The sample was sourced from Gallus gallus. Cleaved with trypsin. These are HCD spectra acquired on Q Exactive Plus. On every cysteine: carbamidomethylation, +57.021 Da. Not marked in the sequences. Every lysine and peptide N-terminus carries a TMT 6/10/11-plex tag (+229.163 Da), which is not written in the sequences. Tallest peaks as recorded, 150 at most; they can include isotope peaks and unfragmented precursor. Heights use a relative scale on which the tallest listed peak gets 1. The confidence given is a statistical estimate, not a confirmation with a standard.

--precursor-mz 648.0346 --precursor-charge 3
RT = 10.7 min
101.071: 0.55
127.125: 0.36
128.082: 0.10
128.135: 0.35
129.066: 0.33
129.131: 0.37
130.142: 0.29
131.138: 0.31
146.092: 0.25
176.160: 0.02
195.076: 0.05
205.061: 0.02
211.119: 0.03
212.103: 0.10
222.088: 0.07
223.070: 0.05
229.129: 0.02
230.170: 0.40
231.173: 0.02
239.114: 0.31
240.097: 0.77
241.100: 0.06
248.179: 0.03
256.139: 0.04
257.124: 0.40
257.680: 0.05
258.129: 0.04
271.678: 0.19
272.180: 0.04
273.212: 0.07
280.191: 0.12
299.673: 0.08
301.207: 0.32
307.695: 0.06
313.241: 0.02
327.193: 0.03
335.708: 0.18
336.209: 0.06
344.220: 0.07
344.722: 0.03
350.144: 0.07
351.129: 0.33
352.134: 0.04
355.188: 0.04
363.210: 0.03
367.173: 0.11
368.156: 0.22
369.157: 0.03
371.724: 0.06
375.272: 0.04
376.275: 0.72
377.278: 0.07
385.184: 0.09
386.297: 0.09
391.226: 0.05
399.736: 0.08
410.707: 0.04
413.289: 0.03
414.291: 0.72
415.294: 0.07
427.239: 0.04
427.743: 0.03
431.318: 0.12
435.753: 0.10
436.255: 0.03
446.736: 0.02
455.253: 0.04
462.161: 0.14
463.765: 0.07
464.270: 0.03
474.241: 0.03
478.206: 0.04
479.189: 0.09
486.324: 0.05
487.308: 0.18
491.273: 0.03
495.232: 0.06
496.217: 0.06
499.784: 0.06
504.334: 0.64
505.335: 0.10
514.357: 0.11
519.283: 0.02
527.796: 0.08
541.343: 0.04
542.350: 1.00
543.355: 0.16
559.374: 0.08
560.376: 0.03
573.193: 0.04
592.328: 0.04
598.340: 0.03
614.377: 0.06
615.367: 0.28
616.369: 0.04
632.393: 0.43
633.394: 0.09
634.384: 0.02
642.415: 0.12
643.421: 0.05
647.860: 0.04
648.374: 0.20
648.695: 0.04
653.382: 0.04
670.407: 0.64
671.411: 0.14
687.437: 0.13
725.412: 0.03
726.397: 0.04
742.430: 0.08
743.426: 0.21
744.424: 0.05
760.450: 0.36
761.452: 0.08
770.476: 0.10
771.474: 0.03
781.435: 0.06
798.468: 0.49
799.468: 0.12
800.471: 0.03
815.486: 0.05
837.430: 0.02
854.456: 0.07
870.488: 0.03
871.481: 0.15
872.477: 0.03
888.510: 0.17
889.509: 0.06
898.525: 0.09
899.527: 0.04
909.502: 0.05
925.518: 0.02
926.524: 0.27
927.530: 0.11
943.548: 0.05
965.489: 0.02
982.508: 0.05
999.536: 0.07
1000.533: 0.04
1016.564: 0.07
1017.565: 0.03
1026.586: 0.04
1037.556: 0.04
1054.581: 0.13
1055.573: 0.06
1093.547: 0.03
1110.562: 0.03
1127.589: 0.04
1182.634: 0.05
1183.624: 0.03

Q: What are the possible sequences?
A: ALQQQQQQQQQK (prob. 99%)

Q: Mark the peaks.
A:
m/z 376.275: y1
m/z 504.334: y2
m/z 632.393: y3
m/z 760.450: y4
m/z 888.510: y5
m/z 1016.564: y6
m/z 301.207: b1
m/z 414.291: b2
m/z 542.350: b3
m/z 670.407: b4
m/z 798.468: b5
m/z 926.524: b6
m/z 1054.581: b7
m/z 1182.634: b8
m/z 486.324: y2-H2O
m/z 487.308: y2-NH3
m/z 615.367: y3-NH3
m/z 743.426: y4-NH3
m/z 871.481: y5-NH3
m/z 999.536: y6-NH3
m/z 1127.589: y7-NH3
m/z 653.382: b4-NH3
m/z 781.435: b5-NH3
m/z 909.502: b6-NH3
m/z 1037.556: b7-NH3
m/z 273.212: a1
m/z 386.297: a2
m/z 514.357: a3
m/z 642.415: a4
m/z 770.476: a5
m/z 898.525: a6
m/z 1026.586: a7
m/z 229.129: internal QQ-CO
m/z 257.124: internal QQ
m/z 385.184: internal QQQ
m/z 101.071: Imm-Q
m/z 230.170: intact tag
m/z 127.125: tag reporter
m/z 128.135: tag reporter
m/z 129.131: tag reporter
m/z 130.142: tag reporter
m/z 131.138: tag reporter
m/z 231.173: intact tag+i
m/z 258.129: internal QQ+i
m/z 377.278: y1+i
m/z 415.294: b2+i
m/z 505.335: y2+i
m/z 543.355: b3+i
m/z 616.369: y3-NH3+i
m/z 633.394: y3+i
m/z 643.421: a4+i
m/z 671.411: b4+i
m/z 744.424: y4-NH3+i
m/z 761.452: y4+i
m/z 771.474: a5+i
m/z 799.468: b5+i
m/z 800.471: b5+2i
m/z 872.477: y5-NH3+i
m/z 889.509: y5+i
m/z 899.527: a6+i
m/z 927.530: b6+i
m/z 1000.533: y6-NH3+i
m/z 1017.565: y6+i

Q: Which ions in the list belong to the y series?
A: y1, y2, y3, y4, y5 and y6.

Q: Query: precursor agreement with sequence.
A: Calculation gives m/z 648.0339, hence an error of +1.1 ppm.

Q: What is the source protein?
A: GRB10 interacting GYF protein 2 (GIGYF2, A0A8V0ZQ70), residues 1001 to 1012 (not unique: other genes encoding it, 1).

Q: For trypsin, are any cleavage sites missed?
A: There are none.